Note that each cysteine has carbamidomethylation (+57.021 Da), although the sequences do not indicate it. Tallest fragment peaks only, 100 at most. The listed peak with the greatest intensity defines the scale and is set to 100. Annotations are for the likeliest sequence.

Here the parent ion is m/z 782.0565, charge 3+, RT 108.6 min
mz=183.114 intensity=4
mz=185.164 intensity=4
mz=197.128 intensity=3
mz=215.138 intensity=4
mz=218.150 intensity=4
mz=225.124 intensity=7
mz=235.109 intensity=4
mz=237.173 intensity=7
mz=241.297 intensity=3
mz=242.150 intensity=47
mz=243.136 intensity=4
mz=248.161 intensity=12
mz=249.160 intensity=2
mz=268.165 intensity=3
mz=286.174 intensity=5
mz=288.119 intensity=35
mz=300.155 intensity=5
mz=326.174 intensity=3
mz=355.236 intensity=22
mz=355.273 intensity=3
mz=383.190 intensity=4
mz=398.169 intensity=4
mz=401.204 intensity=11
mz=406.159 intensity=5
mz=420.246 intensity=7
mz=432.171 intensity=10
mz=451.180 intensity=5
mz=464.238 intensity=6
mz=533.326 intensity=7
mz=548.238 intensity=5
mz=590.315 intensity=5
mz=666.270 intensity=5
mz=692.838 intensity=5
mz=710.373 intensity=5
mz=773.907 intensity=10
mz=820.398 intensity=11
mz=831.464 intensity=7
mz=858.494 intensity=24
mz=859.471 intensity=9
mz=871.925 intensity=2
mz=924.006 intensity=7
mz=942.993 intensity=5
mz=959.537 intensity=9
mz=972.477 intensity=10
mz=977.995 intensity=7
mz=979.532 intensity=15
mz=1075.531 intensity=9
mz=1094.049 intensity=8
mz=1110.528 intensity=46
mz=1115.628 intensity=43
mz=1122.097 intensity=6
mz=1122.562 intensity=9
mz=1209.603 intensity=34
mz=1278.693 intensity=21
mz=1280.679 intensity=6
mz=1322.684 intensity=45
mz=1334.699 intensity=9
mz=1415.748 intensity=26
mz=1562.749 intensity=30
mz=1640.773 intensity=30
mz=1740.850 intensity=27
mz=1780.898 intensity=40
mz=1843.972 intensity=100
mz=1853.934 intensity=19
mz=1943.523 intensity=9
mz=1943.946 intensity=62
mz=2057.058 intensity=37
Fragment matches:
ion	m/z
y2	218.150
y4	420.246
y5	533.326
y8	858.494
y9	959.537
y11	1115.628
y12	1278.693
y13	1415.748
y14^2	773.907
y16	1780.898
y17	1943.946
y17^2	972.477
y18	2057.058
b3	288.119
b4	401.204
b4-H2O	383.190
int(GEL)	300.155
int(YAY)	398.169
int(YMH)	432.171
Top hit: TGELYAYMHYGVTPDILTTAK
Estimated probability: 0.99
Alternatives: none
Share of listed intensity explained: 37%
Bond coverage: 12 of 20
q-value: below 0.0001
Precursor neutral mass: 2343.148 Da
Stretches of unproven order: T1-E3, A6-Y7, G11-V12, P14-I16, A20-K21

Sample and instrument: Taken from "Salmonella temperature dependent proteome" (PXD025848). organism=Salmonella enterica subsp. enterica serovar Typhimurium str. 14028S. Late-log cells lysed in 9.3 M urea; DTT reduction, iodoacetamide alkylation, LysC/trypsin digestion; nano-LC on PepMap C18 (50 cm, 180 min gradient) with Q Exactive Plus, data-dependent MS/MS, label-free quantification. Digested with trypsin.